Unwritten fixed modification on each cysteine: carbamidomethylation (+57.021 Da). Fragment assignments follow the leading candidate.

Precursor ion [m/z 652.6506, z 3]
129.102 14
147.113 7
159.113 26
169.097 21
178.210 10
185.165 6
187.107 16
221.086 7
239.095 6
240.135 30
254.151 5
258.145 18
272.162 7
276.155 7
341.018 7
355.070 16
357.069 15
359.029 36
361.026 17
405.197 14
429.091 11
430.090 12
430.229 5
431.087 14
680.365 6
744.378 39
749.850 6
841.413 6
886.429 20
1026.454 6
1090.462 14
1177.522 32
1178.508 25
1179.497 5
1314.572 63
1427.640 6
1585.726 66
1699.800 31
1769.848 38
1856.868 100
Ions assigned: y1 147.113; y2 276.155; y3 405.197; y6 744.378; y9 1090.462; y10 1177.522; y11 1314.572; y12 1427.640; y13^2 749.850; y14 1585.726; y16 1769.848; y17 1856.868; b2 187.107; b3 258.145; y1-18 129.102; b2-18 169.097; b3-18 240.135; a2 159.113; internal-SAL-18 254.151; internal-SAL 272.162
Top hit: VSALSALHSDCAPLEEEK, 0.99
Elemental formula: C82H134N22O31S
Theoretical neutral mass: 1954.9306 Da
Precursor mass error: -0.3 ppm
Share of listed intensity explained: 67%
Bonds covered: 13 of 17
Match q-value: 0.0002
Organism: Trichoplusia ni
Residues the ladder does not order: D10-A12, P13-E15

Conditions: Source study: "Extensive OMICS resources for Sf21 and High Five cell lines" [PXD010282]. The study's record names Spodoptera frugiperda and Trichoplusia ni. Recorded for this sample: strain: High Five; material: cells; extract: tryptic peptides, high pH reversed-phase prefractionated; method: MaxQuant Andromeda peak list, HCD FTMS. Proteins were digested with trypsin. Fragment peaks have been charge-reduced to 1+ wherever their charge could be determined.